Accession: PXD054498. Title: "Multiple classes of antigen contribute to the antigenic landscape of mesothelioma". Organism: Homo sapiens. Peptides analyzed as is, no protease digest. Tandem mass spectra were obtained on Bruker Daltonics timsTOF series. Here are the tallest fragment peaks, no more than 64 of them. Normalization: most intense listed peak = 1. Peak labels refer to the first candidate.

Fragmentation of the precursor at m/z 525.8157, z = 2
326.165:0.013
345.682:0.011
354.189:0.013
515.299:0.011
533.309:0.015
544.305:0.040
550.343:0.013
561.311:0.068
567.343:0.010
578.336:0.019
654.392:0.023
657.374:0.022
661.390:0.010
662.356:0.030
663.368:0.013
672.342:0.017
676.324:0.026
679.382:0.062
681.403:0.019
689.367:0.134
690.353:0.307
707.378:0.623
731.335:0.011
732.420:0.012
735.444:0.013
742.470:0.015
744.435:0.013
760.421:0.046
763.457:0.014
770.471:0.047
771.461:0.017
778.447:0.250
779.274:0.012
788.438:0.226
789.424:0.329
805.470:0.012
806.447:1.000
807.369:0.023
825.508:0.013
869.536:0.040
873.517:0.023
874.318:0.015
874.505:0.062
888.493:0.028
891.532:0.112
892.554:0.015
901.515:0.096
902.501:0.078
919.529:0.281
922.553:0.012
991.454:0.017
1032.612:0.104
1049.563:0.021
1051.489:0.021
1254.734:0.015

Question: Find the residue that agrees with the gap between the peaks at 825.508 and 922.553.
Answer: The two peaks differ by 97.045; this matches proline (P), residue mass 97.053.

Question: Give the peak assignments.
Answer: 806.447 -> b7, 707.378 -> b6, 789.424 -> b7-NH3, 690.353 -> b6-NH3, 919.529 -> b8, 778.447 -> a7, 788.438 -> b7-H2O, 689.367 -> b6-H2O, 891.532 -> a8, 901.515 -> b8-H2O, 902.501 -> b8-NH3, 561.311 -> b5-NH3, 679.382 -> a6, 578.336 -> b5, 354.189 -> b6++, 326.165 -> int PVE, 550.343 -> a5, 825.508 -> y7, 922.553 -> y8, 345.682 -> b6-NH3++

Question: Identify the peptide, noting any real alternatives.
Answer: QPRPVEVII, near certain, 99%

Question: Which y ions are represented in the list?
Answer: y7 and y8.